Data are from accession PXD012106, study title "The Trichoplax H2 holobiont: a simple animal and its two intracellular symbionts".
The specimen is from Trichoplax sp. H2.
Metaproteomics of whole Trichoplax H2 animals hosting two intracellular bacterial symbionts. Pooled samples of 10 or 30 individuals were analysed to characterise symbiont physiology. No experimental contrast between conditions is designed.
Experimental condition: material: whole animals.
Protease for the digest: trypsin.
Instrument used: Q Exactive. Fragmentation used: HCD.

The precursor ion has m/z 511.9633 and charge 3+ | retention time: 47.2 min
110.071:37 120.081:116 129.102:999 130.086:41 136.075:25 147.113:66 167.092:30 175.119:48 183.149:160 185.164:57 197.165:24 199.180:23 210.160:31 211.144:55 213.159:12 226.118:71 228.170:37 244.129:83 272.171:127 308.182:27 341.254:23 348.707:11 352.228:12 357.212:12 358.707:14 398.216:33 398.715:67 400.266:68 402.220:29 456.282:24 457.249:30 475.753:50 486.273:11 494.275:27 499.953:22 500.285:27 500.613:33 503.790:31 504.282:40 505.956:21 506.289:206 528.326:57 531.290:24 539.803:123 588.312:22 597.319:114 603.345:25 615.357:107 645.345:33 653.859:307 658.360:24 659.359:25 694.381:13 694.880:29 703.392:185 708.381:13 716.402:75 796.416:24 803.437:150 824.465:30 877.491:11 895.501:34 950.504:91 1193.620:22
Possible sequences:
  KVIDKFSTSQKPR 99%
Modified residues: none; Error: +0.4 ppm; Bonds covered: 12 of 12; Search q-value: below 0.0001; Source protein: Glycosyl hydrolase family 13 catalytic domain-containing protein (TRIADDRAFT_52838, B3RKN9); Residues: 339-351; Residues whose order the peaks leave open: none
Peak identities:
120.081 imm(F)
175.119 y(1)
185.164 VI-CO internal
210.160 b(2)-H2O
211.144 b(2)-NH3
213.159 VI internal
228.170 b(2)
244.129 DK internal
272.171 y(2)
308.182 y(5)^2
341.254 b(3)
357.212 IDK internal
358.707 y(6)^2
400.266 y(3)
402.220 y(7)^2
456.282 b(4)
475.753 y(8)^2
504.282 IDKF internal
505.956 p-H2O^3
506.289 p-NH3^3
528.326 y(4)
531.290 y(9)-NH3^2
539.803 y(9)^2
588.312 y(10)-H2O^2
597.319 y(10)^2
615.357 y(5)
645.345 y(11)-NH3^2
653.859 y(11)^2
694.381 y(12)-H2O^2
694.880 y(12)-NH3^2
703.392 y(12)^2
716.402 y(6)
803.437 y(7)
950.504 y(8)
1193.620 y(10)